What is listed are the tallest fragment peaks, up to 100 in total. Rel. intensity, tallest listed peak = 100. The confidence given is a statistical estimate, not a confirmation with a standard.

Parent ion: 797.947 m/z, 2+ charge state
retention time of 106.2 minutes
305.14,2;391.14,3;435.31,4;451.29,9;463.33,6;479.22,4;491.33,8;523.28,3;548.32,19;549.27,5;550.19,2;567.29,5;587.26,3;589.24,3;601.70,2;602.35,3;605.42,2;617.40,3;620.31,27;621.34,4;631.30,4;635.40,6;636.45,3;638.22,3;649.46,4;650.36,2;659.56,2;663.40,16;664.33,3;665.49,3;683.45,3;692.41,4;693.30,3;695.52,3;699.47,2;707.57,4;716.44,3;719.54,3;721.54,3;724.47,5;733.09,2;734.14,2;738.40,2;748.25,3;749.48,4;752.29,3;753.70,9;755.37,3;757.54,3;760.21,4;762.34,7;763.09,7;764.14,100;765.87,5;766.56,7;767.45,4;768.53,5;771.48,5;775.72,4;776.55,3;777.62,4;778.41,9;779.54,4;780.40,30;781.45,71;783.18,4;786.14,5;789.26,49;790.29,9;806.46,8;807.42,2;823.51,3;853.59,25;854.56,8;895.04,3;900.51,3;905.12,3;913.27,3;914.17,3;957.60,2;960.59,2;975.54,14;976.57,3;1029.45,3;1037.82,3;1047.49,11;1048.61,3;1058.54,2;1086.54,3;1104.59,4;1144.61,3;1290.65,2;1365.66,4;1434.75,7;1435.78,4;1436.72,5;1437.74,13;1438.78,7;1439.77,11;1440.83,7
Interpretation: (tmtpro)-WEWPGSPK(tmtpro)
Conf.: very strong, 99%
Modifications: a TMTpro tag on the N-terminus and a TMTpro tag on K8; Elemental formula: C64[13C]14H113N13[15N]4O18; Monoisotopic mass: 1593.8801 Da; Matched intensity: 30%; Cleavages seen: 7 of 7; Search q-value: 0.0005; Protein: FHF complex subunit HOOK interacting protein 2A (FHIP2A, Q5W0V3); Taxon: Homo sapiens; Order not shown by the fragments: none
Annotated peaks: 451.29 -> y1, 548.32 -> y2, 635.40 -> y3, 692.41 -> y4, 975.54 -> y6, 1104.59 -> y7, 491.33 -> b1, 620.31 -> b2, 806.46 -> b3, 960.59 -> b5, 1047.49 -> b6, 1144.61 -> b7, 617.40 -> y3-H2O, 771.48 -> y5-H2O, 957.60 -> y6-H2O, 1086.54 -> y7-H2O, 602.35 -> b2-H2O, 1029.45 -> b6-H2O, 463.33 -> a1, 778.41 -> a3, 789.26 -> precursor-H2O²⁺, 549.27 -> y2 13C, 621.34 -> b2 13C, 636.45 -> y3 13C, 807.42 -> b3 13C, 976.57 -> y6 13C, 1048.61 -> b6 13C

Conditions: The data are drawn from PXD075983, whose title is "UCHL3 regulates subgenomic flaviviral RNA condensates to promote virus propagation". Organism of origin: Homo sapiens. Conditions of this sample: strain: HEK293; material: streptavidin pulldown of cell lysate; extract: biotinylated proteins (BASU proximity labelling, streptavidin enrichment); mixed conditions: ZIKV sfRNA-BoxB or control RNA motif, Zika virus or mock infection. The peptides result from digestion with trypsin. MS/MS on Q Exactive HF, fragmentation by CID. MS2 resolution: low (0.5 m/z tolerance).